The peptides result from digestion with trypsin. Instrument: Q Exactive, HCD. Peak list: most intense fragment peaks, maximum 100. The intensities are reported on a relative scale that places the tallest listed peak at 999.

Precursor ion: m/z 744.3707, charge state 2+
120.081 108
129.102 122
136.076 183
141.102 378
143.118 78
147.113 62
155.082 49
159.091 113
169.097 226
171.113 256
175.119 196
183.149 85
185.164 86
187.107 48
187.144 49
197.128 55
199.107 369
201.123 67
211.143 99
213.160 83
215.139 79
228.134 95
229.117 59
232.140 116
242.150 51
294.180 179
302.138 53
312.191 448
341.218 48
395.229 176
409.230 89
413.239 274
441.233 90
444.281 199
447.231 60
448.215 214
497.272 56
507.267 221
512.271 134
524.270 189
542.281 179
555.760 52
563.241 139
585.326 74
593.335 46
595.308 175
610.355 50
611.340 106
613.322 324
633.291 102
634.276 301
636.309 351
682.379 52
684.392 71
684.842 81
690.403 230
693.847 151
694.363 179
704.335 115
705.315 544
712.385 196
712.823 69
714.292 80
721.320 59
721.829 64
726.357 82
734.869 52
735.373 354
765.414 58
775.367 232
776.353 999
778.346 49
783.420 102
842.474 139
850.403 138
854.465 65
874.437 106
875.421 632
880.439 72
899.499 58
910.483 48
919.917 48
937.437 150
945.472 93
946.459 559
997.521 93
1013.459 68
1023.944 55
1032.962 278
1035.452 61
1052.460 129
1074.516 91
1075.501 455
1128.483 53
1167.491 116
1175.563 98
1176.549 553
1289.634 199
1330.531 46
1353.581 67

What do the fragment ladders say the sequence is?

The precursor appears at m/z 744.3707 with charge 2+; its neutral mass is 1486.727 Da.

y ladder from the C-terminus, baseline water + proton = 19.018:
y1 175.119: +156.101 = R
y2 232.140: +57.021 = G
y4 448.215: +216.075 = possibly D + T, or E + S
y5 563.241: +115.026 = D
y6 634.276: +71.035 = A
y7 705.315: +71.039 = A
y8 776.353: +71.038 = A
y9 875.421: +99.068 = V
y10 946.459: +71.038 = A
y11 1075.501: +129.042 = E
y12 1176.549: +101.048 = T
y13 1289.634: +113.085 = L/I
The last y ion falls 198.10 short of MH+, which corresponds to possibly P + T

b series, N-terminal residue first, counted from a proton (1.007):
b2 199.107: +198.100 = possibly P + T
b3 312.191: +113.084 = L/I
b4 413.239: +101.048 = T
b5 542.281: +129.042 = E
b6 613.322: +71.041 = A
b7 712.385: +99.063 = V
b8 783.420: +71.035 = A
b9 854.465: +71.045 = A

These steps get as far as [198.100 Da]LTEAVAAAD[216.075 Da]GR, leaving the gaps open. Read L as L or I.

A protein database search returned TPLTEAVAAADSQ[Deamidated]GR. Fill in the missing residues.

198.100 = TP (calculated 198.100)
216.075 = SQ[Deamidated] (calculated 216.075)
Total: 1486.726 Da calculated, 1486.727 Da from the precursor.

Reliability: high, 95%
What each peak is:
a2 171.113
y1 175.119
internal PL-28 183.149
internal LT-28 187.144
internal LT-18 197.128
b2 199.107
internal PL 211.143
internal LT 215.139
y2 232.140
internal AVA 242.150
b3-18 294.180
b3 312.191
b4-18 395.229
b4 413.239
internal PLTE 441.233
y4 448.215
internal PLTEA 512.271
b5-18 524.270
b5 542.281
y5 563.241
a6 585.326
b6-18 595.308
internal PLTEAV 611.340
b6 613.322
y6 634.276
y13-18^2+ 636.309
a7 684.392
y14-18^2+ 684.842
y14^2+ 693.847
y7 705.315
b7 712.385
b8-18 765.414
y8 776.353
b8 783.420
b9 854.465
y9 875.421
y10 946.459
y11 1075.501
y12 1176.549
y13 1289.634